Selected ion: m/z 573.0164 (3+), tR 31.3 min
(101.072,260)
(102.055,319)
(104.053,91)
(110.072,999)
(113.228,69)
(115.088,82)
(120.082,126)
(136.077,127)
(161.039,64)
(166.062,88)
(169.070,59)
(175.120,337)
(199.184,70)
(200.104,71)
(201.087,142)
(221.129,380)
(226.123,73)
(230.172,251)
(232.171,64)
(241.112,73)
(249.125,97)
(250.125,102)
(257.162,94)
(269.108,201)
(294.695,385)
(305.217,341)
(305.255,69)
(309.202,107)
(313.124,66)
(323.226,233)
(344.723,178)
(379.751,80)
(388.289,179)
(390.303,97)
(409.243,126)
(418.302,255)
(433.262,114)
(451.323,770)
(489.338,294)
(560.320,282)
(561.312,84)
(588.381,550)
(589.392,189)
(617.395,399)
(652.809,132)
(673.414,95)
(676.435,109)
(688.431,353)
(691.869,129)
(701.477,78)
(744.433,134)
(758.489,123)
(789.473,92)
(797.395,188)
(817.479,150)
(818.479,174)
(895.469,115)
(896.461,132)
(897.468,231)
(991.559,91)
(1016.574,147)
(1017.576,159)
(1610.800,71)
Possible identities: {"[+304.2071]-LAQAEAAGLHK[+304.2071]": "high"}
Calculated mass: 1716.0179 Da
Bond coverage: 9 of 10
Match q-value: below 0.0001
Protein match: DNA topoisomerase 2-beta (Top2b, Q64511)
Residues whose order the peaks leave open: none
Explained peaks:
(101.072,260) immonium Q
(102.055,319) immonium E
(104.053,91) n/a
(110.072,999) immonium H
(113.228,69) n/a
(115.088,82) n/a
(120.082,126) n/a
(136.077,127) n/a
(161.039,64) n/a
(166.062,88) n/a
(169.070,59) n/a
(175.120,337) n/a
(199.184,70) n/a
(200.104,71) AQ internal
(201.087,142) AE internal
(221.129,380) n/a
(226.123,73) n/a
(230.172,251) n/a
(232.171,64) n/a
(241.112,73) n/a
(249.125,97) n/a
(250.125,102) n/a
(257.162,94) n/a
(269.108,201) n/a
(294.695,385) y2^2
(305.217,341) intact tag
(305.255,69) n/a
(309.202,107) n/a
(313.124,66) n/a
(323.226,233) n/a
(344.723,178) n/a
(379.751,80) y4^2
(388.289,179) n/a
(390.303,97) a1
(409.243,126) n/a
(418.302,255) b1
(433.262,114) n/a
(451.323,770) y1
(489.338,294) b2
(560.320,282) n/a
(561.312,84) n/a
(588.381,550) y2
(589.392,189) n/a
(617.395,399) b3
(652.809,132) n/a
(673.414,95) n/a
(676.435,109) n/a
(688.431,353) b4
(691.869,129) n/a
(701.477,78) n/a
(744.433,134) n/a
(758.489,123) y4
(789.473,92) n/a
(797.395,188) n/a
(817.479,150) b5
(818.479,174) n/a
(895.469,115) n/a
(896.461,132) n/a
(897.468,231) n/a
(991.559,91) n/a
(1016.574,147) b8
(1017.576,159) b8 isotope
(1610.800,71) n/a

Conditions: The biological material was derived from Mus musculus. Digest: trypsin. Which instrument? Orbitrap Fusion Lumos.